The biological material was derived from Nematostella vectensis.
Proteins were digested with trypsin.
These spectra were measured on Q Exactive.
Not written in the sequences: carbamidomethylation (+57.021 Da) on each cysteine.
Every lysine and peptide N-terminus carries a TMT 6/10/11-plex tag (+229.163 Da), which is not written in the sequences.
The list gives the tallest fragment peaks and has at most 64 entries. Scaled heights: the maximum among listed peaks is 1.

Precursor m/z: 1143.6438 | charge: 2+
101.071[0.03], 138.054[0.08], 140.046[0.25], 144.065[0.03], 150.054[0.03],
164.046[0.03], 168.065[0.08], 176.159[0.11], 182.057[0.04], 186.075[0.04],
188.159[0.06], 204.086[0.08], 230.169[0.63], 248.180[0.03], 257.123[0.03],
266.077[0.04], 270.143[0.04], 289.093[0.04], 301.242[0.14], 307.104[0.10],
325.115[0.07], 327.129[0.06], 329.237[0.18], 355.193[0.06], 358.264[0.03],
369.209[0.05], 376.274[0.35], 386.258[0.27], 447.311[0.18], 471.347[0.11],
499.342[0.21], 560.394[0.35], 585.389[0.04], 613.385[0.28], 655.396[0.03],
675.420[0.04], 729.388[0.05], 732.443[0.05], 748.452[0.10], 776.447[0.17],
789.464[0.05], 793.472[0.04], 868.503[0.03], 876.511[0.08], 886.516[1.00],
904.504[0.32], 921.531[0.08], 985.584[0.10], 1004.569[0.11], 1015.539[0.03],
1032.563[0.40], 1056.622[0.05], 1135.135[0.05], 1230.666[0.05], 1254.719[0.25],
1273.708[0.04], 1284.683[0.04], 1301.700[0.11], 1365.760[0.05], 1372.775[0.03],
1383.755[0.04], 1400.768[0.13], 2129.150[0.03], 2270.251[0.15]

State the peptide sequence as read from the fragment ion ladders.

The 2+ precursor at m/z 1143.6438 corresponds to a neutral mass of 2285.273 Da.

y ions in order from the C-terminus, measured from water plus a proton (19.018):
y1 376.274: +357.256 = K(+229.16)
y2 447.311: +71.037 = A
y3 560.394: +113.083 = L/I
y4 675.420: +115.026 = D
y5 732.443: +57.023 = G
y6 789.464: +57.021 = G
y7 886.516: +97.052 = P
y8 985.584: +99.068 = V
y9 1056.622: +71.038 = A
y11 1254.719: +198.097 = a gap, perhaps P + T
Whole peptide (MH+) minus the last y ion: 1031.56 = an open gap

Reading the b ions from the N-terminus, with a proton (1.007) as the start:
b1 329.237: +328.230 = V with the terminal +229.16
b2 386.258: +57.021 = G
b3 499.342: +113.084 = L/I
b4 613.385: +114.043 = N
b5 776.447: +163.062 = Y
b6 904.504: +128.057 = Q
b7 1032.563: +128.059 = Q
b9 1230.666: +198.103 = a gap, perhaps P + T
b10 1301.700: +71.034 = A
b11 1400.768: +99.068 = V

Partial sequence: VGLNYQQ[198.103 Da]AVPGGDLAK. Read L as L or I.

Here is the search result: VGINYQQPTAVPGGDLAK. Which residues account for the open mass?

198.103 = PT (calculated 198.100)
The whole peptide comes to 2285.279 Da, against 2285.273 measured.

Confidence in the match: 0.99
Peak assignments:
376.274  y1
447.311  y2
560.394  y3
675.420  y4
732.443  y5
789.464  y6
886.516  y7
985.584  y8
1056.622  y9
1254.719  y11
329.237  b1
386.258  b2
499.342  b3
613.385  b4
776.447  b5
904.504  b6
1032.563  b7
1230.666  b9
1301.700  b10
1400.768  b11
868.503  y7-H2O
1365.760  y12-NH3
1015.539  b7-NH3
1284.683  b10-NH3
301.242  a1
358.264  a2
471.347  a3
585.389  a4
748.452  a5
876.511  a6
1004.569  a7
1273.708  a10
1372.775  a11
1135.135  precursor-NH3 2+
257.123  int QQ
270.143  int PTA
327.129  int PGGD
369.209  int PTAV
101.071  immonium Q
230.169  cleaved tag